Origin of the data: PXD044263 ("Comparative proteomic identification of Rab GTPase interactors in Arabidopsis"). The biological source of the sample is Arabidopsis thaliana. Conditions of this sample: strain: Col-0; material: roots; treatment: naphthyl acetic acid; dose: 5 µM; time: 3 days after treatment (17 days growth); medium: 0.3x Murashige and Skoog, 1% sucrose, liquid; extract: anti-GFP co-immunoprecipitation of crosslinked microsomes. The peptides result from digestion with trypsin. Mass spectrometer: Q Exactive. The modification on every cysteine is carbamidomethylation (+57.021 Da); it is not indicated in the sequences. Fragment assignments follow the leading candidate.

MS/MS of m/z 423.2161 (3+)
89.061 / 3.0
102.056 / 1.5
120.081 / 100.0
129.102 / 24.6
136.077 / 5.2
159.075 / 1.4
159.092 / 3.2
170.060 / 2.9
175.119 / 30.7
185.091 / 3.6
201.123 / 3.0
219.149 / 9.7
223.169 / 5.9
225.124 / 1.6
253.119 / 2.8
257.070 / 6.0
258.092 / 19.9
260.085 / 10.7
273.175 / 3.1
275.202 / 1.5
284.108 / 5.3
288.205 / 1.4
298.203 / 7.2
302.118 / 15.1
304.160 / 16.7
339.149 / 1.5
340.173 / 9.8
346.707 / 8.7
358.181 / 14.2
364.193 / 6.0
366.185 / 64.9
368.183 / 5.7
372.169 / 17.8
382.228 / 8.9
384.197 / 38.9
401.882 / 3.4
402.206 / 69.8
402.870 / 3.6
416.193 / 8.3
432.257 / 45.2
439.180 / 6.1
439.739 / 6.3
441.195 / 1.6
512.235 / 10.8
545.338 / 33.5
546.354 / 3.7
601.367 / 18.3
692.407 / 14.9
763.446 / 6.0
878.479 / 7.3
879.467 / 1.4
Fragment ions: 175.119: y1 +R; 304.160: y2 +E; 432.257: y3 +K; 545.338: y4 +L; 273.175: y4 2+; 692.407: y5 +F; 346.707: y5 2+; 763.446: y6 +A; 382.228: y6 2+; 878.479: y7 +D; 439.739: y7 2+; 441.195: b4-CH4SO; 512.235: b5-CH4SO; 401.882: p-CH4SO 3+; 102.056: E immonium; 120.081: F immonium
Ranked matches: {"M[+15.9949]ELDAFLKER": "99%"}
PTMs: oxidation on M1 | Chemical formula: C55H90N14O18S | Theoretical neutral mass: 1266.6278 Da | Mass error: -1.1 ppm | Share of listed intensity explained: 42% | Cleavages seen: 7 of 9 | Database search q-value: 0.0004 | From protein: ATP synthase subunit alpha, mitochondrial (ATPA, P92549) | Precursor neutral mass: 1266.626 Da